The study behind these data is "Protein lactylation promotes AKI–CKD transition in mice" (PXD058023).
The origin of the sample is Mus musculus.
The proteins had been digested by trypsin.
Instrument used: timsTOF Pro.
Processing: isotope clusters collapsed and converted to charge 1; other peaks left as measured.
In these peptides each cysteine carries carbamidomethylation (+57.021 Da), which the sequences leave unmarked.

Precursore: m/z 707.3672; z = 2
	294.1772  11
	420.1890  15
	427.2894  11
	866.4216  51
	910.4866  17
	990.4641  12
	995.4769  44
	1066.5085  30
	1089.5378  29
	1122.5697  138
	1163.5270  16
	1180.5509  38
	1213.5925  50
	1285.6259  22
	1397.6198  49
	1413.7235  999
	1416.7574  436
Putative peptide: KYPDYESK[hydroxyisobutyryl]GIK (prob. 20%) / KYPDYESKGIK[hydroxyisobutyryl] (prob. 15%) / something else (prob. 65%)
The peaks do not settle the modification site.
Labelled peaks, assuming the first:
ion	m/z
y7	910.4866
y9	1122.5697
y10	1285.6259
precursor	1413.7235